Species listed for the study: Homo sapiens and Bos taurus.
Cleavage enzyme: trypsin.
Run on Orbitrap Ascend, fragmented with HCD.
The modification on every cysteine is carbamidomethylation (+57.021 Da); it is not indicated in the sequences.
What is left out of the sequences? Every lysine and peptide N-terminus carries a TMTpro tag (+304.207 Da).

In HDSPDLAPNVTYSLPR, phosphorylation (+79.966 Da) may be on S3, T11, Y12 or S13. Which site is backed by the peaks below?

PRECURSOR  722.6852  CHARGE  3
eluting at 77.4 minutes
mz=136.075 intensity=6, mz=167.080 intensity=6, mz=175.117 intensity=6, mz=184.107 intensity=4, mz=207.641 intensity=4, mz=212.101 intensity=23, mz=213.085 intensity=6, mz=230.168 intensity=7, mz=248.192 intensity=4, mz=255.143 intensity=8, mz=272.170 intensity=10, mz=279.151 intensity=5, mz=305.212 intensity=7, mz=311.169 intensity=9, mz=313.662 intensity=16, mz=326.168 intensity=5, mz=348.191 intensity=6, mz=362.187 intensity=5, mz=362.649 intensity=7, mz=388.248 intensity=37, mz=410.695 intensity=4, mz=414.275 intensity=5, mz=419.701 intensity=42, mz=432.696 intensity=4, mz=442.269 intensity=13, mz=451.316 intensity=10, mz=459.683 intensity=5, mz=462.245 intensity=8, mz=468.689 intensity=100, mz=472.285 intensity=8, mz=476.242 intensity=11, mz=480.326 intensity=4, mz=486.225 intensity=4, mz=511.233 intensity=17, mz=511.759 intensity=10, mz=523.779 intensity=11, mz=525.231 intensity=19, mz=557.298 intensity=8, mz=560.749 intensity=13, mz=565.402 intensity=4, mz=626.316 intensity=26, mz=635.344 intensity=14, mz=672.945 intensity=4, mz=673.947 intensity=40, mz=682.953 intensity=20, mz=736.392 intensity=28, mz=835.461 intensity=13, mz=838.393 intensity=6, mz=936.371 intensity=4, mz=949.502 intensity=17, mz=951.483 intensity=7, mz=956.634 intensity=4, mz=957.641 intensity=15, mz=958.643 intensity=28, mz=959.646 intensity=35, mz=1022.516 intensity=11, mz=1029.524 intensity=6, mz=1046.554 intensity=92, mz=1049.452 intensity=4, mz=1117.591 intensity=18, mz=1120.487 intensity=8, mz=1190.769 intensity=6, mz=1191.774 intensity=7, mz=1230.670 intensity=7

The ion evidence from b5^2 at 468.689, y6 at 736.392 and y9 at 1046.554 matches a modified S3 and not a modification on T11. For b5^2 at 468.689, y6 at 736.392 and y9 at 1046.554, S3 gives a match and placement on Y12 gives none. A modification at S3 accounts for b5^2 at 468.689, y6 at 736.392 and y9 at 1046.554, whereas one at S13 does not. Localized to S3: HDS(ph)PDLAPNVTYSLPR.

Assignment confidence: secure
Ions assigned:
imm Y: 136.075
y1: 175.117
int(PN-28): 184.107
int(PN): 212.101
int(PD): 213.085
y2-17: 255.143
y2: 272.170
b2^2: 279.151
intact tag: 305.212
int(PNV): 311.169
b3-98^2: 313.662
int(PDL): 326.168
b4-98^2: 362.187
b3^2: 362.649
a1: 414.275
b5-98^2: 419.701
b1: 442.269
b5-18^2: 459.683
b5^2: 468.689
y4: 472.285
b6-98^2: 476.242
b7-98^2: 511.759
y9^2: 523.779
b6^2: 525.231
b2: 557.298
b7^2: 560.749
b3-98: 626.316
y5: 635.344
y6: 736.392
y7: 835.461
b5-98: 838.393
b5: 936.371
y8: 949.502
b6-98: 951.483
b7-98: 1022.516
y9-17: 1029.524
y9: 1046.554
b6: 1049.452
y10: 1117.591
b7: 1120.487
y11: 1230.670